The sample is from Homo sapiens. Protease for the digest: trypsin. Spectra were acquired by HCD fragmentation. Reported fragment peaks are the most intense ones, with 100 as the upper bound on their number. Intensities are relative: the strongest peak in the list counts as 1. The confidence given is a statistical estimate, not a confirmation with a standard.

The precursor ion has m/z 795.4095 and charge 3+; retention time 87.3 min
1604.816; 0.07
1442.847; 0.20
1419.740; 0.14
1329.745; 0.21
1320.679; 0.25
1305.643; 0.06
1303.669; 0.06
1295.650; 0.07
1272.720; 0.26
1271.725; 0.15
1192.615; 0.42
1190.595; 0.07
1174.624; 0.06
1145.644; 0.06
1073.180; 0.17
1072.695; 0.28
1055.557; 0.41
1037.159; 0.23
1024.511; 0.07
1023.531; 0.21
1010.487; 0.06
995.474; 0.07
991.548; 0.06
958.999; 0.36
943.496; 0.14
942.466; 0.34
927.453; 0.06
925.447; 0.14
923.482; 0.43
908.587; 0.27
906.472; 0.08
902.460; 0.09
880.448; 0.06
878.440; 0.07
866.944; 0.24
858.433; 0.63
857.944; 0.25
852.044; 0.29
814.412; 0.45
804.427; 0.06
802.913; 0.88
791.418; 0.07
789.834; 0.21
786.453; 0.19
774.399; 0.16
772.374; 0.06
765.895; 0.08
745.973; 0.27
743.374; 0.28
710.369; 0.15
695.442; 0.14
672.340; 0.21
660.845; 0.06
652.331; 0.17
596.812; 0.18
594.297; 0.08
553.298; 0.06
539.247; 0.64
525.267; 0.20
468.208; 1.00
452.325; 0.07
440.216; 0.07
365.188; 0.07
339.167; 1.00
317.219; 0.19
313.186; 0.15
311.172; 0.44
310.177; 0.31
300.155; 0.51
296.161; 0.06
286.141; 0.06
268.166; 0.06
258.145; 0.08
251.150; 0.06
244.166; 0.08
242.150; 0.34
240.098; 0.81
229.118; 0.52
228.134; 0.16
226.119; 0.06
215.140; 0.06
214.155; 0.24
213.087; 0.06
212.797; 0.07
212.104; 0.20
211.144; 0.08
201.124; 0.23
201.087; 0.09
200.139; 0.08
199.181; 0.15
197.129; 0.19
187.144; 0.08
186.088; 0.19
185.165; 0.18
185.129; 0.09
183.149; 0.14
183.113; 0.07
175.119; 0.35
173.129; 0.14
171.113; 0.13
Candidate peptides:
#1 (-17.03)-QQVEALQGQVQHLQAAFSQYK: 0.99
Molecular formula: C106H162N30O33
Monoisotopic mass: 2383.1921 Da
Error: +6.1 ppm
Intensity explained: 68%
Bonds covered: 17 of 20
Protein: Pulmonary surfactant-associated protein D (SFTPD, P35247)
Taxon: Homo sapiens
Order not shown by the fragments: Q1-Q2, S18-Q19, Y20-K21
Fragment assignments:
- int. AL, 185.13
- int. QG, 186.09
- int. QV-CO, 200.14
- int. EA, 201.09
- int. VE-CO, 201.12
- a2, 212.10
- int. LQ-CO, 214.16
- int. QV, 228.13
- int. VE, 229.12
- b2, 240.10
- int. LQ, 242.15
- int. HL, 251.15
- int. VEA, 300.16
- y2, 310.18
- a3, 311.17
- int. ALQ, 313.19
- b3, 339.17
- a4, 440.22
- b4, 468.21
- y4, 525.27
- b5, 539.25
- y10(2+), 596.81
- b6, 652.33
- y11(2+), 660.85
- y5, 672.34
- y12(2+), 710.37
- y6, 743.37
- y13-NH3(2+), 765.90
- y13(2+), 774.40
- y14(2+), 802.91
- y7, 814.41
- y15-H2O(2+), 857.94
- y15-NH3(2+), 858.43
- y15(2+), 866.94
- y16(2+), 923.48
- y8-NH3, 925.45
- y8, 942.47
- y17(2+), 959.00
- y18(2+), 1023.53
- y9, 1055.56
- y10-H2O, 1174.62
- b11, 1192.62
- y11-NH3, 1303.67
- y11, 1320.68
- y12, 1419.74
- y14, 1604.82